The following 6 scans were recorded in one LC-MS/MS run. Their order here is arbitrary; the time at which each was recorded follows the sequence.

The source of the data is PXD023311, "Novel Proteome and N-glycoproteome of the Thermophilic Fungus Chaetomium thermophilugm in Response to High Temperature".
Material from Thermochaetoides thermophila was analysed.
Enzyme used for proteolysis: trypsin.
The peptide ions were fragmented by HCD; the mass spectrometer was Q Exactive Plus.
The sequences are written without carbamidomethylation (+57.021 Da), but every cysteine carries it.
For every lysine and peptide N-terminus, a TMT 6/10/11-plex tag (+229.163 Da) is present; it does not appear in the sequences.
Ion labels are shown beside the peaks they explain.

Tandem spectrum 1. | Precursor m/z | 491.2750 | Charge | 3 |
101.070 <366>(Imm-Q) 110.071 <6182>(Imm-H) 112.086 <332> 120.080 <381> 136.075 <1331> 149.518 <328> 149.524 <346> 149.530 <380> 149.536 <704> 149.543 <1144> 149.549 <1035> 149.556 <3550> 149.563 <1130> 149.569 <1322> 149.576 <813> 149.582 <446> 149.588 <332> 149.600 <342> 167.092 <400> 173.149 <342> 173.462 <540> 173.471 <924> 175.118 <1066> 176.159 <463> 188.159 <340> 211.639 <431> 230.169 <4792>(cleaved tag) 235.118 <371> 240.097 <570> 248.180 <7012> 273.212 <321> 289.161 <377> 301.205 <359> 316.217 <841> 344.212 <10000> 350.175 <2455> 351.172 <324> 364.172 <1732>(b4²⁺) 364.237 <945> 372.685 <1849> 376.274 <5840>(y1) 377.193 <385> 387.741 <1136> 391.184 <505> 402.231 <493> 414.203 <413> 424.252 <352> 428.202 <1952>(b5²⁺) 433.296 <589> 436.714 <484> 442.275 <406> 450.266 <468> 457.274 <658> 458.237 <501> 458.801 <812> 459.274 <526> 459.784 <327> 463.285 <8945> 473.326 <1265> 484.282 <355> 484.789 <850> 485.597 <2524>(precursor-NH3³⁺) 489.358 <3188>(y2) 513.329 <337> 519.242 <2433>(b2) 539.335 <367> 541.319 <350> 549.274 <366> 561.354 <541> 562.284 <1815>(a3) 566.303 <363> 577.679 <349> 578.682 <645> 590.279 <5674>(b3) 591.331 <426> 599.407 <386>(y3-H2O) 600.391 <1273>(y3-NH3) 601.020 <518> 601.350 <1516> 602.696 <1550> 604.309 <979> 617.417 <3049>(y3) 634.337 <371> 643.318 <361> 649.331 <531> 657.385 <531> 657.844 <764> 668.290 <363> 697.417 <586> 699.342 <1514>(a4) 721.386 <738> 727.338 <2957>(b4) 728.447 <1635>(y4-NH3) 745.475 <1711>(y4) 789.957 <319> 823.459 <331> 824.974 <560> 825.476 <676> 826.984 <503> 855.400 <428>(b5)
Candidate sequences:
1. CQ[+0.9840]AHQQLK | 99%
Retention time: 9.1 min

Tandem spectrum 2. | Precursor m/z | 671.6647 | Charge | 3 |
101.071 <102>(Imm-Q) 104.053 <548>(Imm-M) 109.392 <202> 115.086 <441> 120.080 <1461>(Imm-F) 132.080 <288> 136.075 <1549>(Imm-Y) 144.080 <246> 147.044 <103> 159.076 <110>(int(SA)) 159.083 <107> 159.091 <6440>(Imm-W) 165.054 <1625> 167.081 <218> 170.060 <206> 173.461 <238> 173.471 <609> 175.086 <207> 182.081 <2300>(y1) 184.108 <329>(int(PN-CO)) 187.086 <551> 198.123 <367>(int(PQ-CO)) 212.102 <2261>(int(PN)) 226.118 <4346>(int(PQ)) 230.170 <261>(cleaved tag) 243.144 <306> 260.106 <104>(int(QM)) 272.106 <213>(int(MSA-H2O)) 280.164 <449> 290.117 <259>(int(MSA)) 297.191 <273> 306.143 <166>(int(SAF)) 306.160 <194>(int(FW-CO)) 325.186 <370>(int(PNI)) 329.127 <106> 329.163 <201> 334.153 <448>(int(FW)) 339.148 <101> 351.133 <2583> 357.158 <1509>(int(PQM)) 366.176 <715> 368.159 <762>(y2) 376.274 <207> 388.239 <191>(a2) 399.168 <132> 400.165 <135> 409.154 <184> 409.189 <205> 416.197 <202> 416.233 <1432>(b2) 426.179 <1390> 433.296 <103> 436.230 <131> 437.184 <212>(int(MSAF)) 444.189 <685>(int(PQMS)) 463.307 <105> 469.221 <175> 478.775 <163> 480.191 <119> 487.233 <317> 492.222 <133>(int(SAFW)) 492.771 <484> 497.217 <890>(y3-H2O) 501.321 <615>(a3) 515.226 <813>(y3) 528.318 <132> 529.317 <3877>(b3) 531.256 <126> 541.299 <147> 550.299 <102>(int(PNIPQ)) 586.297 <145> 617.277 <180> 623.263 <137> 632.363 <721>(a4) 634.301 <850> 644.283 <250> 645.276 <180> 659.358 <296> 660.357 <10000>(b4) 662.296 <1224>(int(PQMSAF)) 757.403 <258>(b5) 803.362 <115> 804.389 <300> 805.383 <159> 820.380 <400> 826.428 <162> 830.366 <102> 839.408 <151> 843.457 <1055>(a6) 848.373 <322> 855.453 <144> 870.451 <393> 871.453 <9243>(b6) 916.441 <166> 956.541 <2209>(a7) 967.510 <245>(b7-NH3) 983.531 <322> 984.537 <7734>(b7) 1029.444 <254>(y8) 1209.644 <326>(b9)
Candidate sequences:
1. GEIMPNIPQMSAFWY | 99%
Retention time: 37.0 min

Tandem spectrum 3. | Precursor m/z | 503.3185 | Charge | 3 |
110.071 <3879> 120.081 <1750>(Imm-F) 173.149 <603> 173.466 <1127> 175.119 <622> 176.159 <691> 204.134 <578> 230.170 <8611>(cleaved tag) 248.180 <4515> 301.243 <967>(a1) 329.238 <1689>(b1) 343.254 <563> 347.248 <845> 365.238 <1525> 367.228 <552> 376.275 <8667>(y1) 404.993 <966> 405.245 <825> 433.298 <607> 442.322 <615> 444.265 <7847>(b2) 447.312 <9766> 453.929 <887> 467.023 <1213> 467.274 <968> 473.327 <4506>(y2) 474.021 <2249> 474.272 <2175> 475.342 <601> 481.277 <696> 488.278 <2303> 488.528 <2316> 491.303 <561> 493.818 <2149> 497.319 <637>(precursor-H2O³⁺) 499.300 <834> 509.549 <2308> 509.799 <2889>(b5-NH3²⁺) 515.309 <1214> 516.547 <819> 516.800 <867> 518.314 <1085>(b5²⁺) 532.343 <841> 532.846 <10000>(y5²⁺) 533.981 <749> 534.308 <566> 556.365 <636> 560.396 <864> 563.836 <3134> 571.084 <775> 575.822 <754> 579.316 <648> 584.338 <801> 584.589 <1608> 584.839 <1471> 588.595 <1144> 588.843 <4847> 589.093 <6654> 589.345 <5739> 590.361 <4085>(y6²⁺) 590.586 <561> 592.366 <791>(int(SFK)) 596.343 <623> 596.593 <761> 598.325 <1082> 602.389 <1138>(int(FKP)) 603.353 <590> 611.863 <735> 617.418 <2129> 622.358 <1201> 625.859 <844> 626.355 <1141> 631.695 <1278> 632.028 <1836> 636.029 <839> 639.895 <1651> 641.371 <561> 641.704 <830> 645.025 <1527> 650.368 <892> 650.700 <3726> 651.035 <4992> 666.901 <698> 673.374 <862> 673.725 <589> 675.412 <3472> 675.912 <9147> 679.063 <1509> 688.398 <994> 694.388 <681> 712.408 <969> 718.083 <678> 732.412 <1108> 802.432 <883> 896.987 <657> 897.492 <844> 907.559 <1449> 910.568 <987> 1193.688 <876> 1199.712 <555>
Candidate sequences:
1. VN[+0.9840]SFKPK | 90%
Retention time: 15.5 min

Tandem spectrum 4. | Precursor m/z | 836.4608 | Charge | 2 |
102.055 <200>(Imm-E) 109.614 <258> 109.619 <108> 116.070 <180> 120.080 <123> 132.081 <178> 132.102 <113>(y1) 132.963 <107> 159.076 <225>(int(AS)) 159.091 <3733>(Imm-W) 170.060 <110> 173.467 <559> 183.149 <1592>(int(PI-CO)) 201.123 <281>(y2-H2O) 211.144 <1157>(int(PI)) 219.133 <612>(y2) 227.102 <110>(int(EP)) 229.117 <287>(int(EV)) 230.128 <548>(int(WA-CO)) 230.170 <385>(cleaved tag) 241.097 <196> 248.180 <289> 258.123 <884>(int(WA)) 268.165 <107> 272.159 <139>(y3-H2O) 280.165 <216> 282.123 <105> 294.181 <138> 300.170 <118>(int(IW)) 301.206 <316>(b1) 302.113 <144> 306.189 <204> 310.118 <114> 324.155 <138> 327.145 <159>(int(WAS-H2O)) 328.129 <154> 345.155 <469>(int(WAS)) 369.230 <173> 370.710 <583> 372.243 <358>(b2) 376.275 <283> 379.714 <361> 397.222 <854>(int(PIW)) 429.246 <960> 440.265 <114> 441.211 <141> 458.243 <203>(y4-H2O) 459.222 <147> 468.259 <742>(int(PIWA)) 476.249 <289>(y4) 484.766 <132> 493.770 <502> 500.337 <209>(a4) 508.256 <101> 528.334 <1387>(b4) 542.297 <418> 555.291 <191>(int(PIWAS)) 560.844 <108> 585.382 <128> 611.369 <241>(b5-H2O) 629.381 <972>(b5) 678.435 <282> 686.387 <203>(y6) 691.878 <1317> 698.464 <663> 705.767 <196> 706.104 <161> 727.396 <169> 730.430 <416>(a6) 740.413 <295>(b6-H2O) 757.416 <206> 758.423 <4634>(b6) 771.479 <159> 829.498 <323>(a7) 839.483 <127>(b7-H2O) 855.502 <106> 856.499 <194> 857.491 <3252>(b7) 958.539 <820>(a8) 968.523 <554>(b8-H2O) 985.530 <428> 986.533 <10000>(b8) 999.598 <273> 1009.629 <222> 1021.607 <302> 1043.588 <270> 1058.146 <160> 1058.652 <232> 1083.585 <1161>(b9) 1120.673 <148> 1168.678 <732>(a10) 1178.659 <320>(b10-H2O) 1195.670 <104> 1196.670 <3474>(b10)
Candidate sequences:
1. AAGVTEVEPIWASL | 99%
Retention time: 35.5 min

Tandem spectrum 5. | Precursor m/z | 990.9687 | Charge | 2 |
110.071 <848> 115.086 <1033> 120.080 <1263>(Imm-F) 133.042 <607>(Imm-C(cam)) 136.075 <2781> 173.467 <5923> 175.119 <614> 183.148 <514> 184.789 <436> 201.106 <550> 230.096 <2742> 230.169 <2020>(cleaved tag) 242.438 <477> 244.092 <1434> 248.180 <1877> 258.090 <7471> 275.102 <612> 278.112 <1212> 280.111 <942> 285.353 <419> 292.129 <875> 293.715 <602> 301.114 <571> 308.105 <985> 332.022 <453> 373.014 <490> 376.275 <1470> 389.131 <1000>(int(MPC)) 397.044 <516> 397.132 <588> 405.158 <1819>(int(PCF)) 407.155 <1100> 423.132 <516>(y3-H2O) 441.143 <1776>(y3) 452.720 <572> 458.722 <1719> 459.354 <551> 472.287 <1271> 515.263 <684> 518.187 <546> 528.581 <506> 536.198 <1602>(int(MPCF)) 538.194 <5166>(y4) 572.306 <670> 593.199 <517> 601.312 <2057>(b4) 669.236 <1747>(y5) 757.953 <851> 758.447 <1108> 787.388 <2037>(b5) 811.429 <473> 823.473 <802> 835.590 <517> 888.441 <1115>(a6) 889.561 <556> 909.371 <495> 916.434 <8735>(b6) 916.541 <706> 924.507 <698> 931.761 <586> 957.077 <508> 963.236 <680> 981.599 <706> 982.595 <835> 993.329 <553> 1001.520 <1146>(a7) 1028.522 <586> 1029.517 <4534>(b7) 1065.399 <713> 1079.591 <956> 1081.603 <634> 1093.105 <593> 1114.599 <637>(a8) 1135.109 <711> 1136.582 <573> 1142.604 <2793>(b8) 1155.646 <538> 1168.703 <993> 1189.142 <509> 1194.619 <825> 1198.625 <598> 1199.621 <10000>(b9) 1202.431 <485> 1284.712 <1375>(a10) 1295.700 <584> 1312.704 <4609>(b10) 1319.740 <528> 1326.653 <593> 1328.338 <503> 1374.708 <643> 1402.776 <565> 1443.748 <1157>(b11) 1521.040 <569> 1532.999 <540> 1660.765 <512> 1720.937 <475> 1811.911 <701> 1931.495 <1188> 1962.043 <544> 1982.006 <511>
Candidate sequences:
1. GEGQWEILGIMPCFD | 99%
Retention time: 37.0 min

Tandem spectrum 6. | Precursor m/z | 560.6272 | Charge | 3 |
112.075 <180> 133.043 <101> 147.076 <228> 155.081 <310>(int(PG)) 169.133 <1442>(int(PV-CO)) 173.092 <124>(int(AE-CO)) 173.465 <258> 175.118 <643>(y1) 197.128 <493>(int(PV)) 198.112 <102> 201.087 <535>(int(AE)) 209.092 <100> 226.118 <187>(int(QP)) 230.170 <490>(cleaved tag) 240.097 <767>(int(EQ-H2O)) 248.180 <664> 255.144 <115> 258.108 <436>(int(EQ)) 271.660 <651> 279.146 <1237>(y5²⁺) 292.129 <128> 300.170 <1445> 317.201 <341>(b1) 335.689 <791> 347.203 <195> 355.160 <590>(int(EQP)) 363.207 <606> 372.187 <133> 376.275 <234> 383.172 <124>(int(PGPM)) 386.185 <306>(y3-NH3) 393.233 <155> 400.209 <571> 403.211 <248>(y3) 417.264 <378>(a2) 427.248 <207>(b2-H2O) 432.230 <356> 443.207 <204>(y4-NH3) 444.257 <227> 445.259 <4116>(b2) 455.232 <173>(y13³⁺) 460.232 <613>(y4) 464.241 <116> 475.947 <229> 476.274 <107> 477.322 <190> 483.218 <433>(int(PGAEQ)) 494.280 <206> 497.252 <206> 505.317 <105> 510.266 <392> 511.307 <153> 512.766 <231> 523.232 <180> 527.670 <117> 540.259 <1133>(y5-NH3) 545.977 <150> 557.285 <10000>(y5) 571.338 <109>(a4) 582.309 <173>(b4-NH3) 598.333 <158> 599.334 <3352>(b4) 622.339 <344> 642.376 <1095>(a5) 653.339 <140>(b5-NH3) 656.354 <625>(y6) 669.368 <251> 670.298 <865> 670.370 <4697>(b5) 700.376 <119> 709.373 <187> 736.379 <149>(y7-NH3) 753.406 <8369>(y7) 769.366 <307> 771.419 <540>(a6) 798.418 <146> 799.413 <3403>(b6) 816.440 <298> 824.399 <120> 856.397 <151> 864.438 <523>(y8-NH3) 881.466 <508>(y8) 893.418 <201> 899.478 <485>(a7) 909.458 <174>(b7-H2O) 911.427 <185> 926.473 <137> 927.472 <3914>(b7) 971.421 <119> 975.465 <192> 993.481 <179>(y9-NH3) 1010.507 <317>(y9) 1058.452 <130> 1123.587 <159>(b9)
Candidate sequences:
1. SQPGAEQPVPGPMR | 99%
Retention time: 13.3 min